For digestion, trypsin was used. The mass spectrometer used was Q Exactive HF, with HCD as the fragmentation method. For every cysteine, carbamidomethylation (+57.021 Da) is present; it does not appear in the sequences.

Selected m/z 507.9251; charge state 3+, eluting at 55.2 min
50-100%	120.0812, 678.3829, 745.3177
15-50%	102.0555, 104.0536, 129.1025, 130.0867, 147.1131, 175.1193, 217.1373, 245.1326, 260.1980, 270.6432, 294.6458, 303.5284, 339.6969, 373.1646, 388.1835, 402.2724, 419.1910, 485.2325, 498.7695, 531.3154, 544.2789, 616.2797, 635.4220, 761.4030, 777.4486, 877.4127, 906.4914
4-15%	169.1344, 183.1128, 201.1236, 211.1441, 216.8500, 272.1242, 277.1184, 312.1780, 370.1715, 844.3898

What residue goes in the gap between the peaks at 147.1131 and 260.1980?
Peak-to-peak difference 113.0849; matches leucine or isoleucine (L/I), residue mass 113.0841.

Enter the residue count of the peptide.
14 residues in total.

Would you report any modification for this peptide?
Modifications to report: none.

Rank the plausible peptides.
* SGKDPMEVFEAAIK 0.99

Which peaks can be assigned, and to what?
| m/z | ion |
|---|---|
| 147.1131 | y1 |
| 260.1980 | y2 |
| 402.2724 | y4 |
| 531.3154 | y5 |
| 678.3829 | y6 |
| 339.6969 | y6^2+ |
| 777.4486 | y7 |
| 906.4914 | y8 |
| 388.1835 | b4 |
| 485.2325 | b5 |
| 616.2797 | b6 |
| 745.3177 | b7 |
| 373.1646 | b7^2+ |
| 844.3898 | b8 |
| 129.1025 | y1-H2O |
| 130.0867 | y1-NH3 |
| 370.1715 | b4-H2O |
| 272.1242 | int(EAA) |
| 277.1184 | int(FE) |
| 419.1910 | int(FEAA) |
| 102.0555 | immonium E |
| 104.0536 | immonium M |
| 120.0812 | immonium F |

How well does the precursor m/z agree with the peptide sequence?
That is an error of -0.7 ppm, since the calculated m/z is 507.9254.